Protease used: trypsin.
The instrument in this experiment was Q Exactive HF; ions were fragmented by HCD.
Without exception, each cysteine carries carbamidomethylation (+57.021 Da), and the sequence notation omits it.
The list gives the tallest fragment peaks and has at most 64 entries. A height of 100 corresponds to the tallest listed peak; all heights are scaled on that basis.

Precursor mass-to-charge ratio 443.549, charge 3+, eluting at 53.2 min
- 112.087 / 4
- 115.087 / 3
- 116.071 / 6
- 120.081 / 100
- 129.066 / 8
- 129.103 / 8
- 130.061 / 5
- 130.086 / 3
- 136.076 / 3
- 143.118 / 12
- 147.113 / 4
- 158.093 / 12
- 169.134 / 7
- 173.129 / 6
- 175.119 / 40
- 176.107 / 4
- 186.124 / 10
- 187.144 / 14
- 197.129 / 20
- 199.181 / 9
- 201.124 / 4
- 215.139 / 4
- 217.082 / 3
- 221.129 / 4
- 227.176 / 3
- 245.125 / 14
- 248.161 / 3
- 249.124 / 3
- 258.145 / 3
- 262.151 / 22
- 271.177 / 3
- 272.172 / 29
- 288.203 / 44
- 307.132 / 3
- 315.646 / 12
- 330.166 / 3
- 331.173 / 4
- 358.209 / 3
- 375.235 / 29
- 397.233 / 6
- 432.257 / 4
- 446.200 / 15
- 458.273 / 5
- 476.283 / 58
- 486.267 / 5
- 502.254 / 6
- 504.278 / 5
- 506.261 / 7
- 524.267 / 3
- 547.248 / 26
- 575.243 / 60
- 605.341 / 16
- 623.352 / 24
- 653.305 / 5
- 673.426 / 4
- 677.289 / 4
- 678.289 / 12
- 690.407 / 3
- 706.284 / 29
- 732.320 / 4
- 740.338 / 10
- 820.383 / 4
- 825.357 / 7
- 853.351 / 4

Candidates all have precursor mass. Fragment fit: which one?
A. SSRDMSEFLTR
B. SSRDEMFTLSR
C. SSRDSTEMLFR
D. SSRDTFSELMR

Option: B; peptide: SSRDEMFTLSR.

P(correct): 0.99
Annotated peaks:
112.087 immonium R-NH3
120.081 immonium F
158.093 y1-NH3
173.129 internal LS-CO
175.119 y1
187.144 internal TL-CO
197.129 internal TL-H2O
201.124 internal LS
215.139 internal TL
221.129 internal FT-CO
245.125 y2-NH3
249.124 internal FT
262.151 y2
331.173 b3
358.209 y3-NH3
375.235 y3
446.200 b4
458.273 y4-H2O
476.283 y4
547.248 a5
575.243 b5
605.341 y5-H2O
623.352 y5
678.289 a6
706.284 b6
825.357 a7
853.351 b7